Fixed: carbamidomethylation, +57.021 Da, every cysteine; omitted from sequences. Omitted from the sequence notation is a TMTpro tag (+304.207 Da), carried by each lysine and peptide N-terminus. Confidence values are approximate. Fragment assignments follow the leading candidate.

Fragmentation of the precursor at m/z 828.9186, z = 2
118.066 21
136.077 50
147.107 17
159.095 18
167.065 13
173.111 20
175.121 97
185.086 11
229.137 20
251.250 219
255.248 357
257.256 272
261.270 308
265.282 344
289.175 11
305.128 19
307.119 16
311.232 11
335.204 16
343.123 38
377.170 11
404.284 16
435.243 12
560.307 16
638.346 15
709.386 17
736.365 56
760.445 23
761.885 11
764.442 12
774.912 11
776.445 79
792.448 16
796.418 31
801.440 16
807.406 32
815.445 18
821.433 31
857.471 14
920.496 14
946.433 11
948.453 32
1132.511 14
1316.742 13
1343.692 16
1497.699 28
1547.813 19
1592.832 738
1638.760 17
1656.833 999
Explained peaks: 1656.833 is precursor | 175.121 is y1 | 736.365 is y7 | 136.077 is Y immonium | 948.453 is y9 | 709.386 is b4 | 404.284 is b1 | 638.346 is b3 | 857.471 is b6-CH4SO | 1132.511 is b9-NH3
ID: VSM[+15.9949]APDGNGGLYR, probability 90%
Mods: oxidation on M3; Formula: C64[13C]7H114N18[15N]2O23S; Calculated mass: 1655.8262 Da; Mass error: -2.1 ppm; From protein: UDP-N-acetylhexosamine pyrophosphorylase (Uap1, A0A9J7G2E2); Taxon: Cricetulus griseus; Measured neutral mass: 1655.823 Da; Residues whose order the peaks leave open: S2-M3, P5-D6, G7-Y12

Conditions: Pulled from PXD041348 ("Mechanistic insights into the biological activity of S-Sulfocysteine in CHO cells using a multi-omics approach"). Taxonomy: Cricetulus griseus. The study examines how S-sulfocysteine, a cysteine derivative used in feeds, is taken up and metabolized by antibody-producing CHO-K1 GS cells during a fed-batch process. Cells fed cysteine or S-sulfocysteine were sampled over culture days for metabolomics and TMT-based proteomics. These runs are high-pH fractions of one TMT-multiplexed day-10 proteome sample. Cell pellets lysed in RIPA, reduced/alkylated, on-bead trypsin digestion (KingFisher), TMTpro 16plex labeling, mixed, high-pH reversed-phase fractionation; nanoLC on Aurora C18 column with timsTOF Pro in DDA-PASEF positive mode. Enzymatic digestion was performed using trypsin. What were the spectra measured on? timsTOF Pro.